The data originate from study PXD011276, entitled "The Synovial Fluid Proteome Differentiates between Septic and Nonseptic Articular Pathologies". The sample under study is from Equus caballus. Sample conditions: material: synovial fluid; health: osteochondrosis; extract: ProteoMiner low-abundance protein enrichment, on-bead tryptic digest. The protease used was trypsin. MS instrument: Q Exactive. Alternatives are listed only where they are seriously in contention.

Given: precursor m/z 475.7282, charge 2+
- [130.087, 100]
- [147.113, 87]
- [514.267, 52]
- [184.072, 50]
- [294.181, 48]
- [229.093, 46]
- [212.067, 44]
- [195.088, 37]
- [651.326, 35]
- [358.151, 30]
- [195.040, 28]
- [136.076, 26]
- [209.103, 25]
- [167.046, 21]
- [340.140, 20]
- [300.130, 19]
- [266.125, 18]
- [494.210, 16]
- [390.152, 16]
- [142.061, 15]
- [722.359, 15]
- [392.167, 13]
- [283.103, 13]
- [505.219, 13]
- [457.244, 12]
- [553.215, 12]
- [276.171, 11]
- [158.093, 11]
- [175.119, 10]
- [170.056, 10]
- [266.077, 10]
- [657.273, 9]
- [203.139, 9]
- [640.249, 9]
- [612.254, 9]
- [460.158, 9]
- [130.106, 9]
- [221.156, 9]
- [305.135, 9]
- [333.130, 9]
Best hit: NNAHGYFK, 99%
Modified residues: none
Explained intensity: 71%
Bonds covered: 6 of 7
Protein: Protein kinase C-binding protein NELL2 (NELL2, A0A3Q2I2D6)
Organism: Equus caballus
Matched peaks: 130.087 y(1)-NH3+, 147.113 y(1)+, 514.267 y(4)+, 294.181 y(2)+, 229.093 b(2)+, 212.067 b(2)-NH3+, 195.088 int. HG, 651.326 y(5)+, 358.151 int. HGY, 136.076 immonium Y, 209.103 int. AH, 300.130 b(3)+, 266.125 int. AHG, 494.210 b(5)+, 722.359 y(6)+, 283.103 b(3)-NH3+, 505.219 int. HGYF, 457.244 y(3)+, 276.171 y(2)-H2O+, 657.273 b(6)+, 640.249 b(6)-NH3+